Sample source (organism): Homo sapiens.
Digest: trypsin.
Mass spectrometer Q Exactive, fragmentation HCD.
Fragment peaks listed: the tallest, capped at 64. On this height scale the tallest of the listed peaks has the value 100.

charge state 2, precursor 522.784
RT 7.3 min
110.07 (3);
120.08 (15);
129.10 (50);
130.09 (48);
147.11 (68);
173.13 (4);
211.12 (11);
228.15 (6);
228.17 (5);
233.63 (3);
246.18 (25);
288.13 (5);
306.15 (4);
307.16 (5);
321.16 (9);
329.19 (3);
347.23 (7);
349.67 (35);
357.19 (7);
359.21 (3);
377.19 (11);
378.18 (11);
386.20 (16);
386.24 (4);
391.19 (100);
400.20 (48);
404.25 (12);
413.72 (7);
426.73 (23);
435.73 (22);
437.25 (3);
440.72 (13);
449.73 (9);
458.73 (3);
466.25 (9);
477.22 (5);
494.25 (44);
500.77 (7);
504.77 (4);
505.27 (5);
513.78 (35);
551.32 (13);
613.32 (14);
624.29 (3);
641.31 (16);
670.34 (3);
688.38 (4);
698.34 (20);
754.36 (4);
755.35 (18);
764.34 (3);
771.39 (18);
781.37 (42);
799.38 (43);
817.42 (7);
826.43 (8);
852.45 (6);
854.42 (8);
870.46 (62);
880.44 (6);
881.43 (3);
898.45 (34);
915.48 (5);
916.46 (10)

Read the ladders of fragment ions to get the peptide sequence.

Precursor m/z = 522.784, charge = 2+, neutral mass = 1043.553 Da.

y ions read from the C-terminal end; the starting point is water plus a proton (19.018):
y1 147.11: +128.09 = K
y2 246.18: +99.07 = V
y3 347.23: +101.05 = T
y4 404.25: +57.02 = G
y5 551.32: +147.07 = F
y6 688.38: +137.06 = H
y7 817.42: +129.04 = E
MH+ minus the last y ion: 227.14 = a gap, perhaps A + R, or L/I + N, or Q + V

Starting from a proton (1.007), the b series reads from the N-terminus:
b2 228.15: +227.14 = a gap, perhaps A + R, or L/I + N, or Q + V
b3 357.19: +129.04 = E
b4 494.25: +137.06 = H
b5 641.31: +147.06 = F
b6 698.34: +57.03 = G
b7 799.38: +101.04 = T
b8 898.45: +99.07 = V
From: last b ion; to: whole peptide (MH+ - H2O); difference: 128.10 = K

Reading, N- to C-terminus: [gap 227.14]EHFGTVK (unresolved stretches are given as masses).

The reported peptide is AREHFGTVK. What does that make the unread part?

AR weighs 227.138, for the gap of 227.14.
Calculated mass 1043.551 Da; observed 1043.553 Da.

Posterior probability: 99%
Ions assigned: 110.07 -> imm. H | 120.08 -> imm. F | 129.10 -> y1-H2O | 130.09 -> y1-NH3 | 147.11 -> y1 | 211.12 -> b2-NH3 | 228.15 -> b2 | 228.17 -> y2-H2O | 246.18 -> y2 | 288.13 -> int. FGT-H2O | 306.15 -> int. FGT | 321.16 -> b5^2 | 329.19 -> a3 | 347.23 -> y3 | 349.67 -> b6^2 | 357.19 -> b3 | 386.24 -> y4-H2O | 391.19 -> b7-H2O^2 | 400.20 -> b7^2 | 404.25 -> y4 | 440.72 -> b8-H2O^2 | 449.73 -> b8^2 | 466.25 -> a4 | 477.22 -> b4-NH3 | 494.25 -> b4 | 513.78 -> parent-H2O^2 | 551.32 -> y5 | 613.32 -> a5 | 624.29 -> b5-NH3 | 641.31 -> b5 | 670.34 -> a6 | 688.38 -> y6 | 698.34 -> b6 | 771.39 -> a7 | 781.37 -> b7-H2O | 799.38 -> b7 | 817.42 -> y7 | 870.46 -> a8 | 880.44 -> b8-H2O | 898.45 -> b8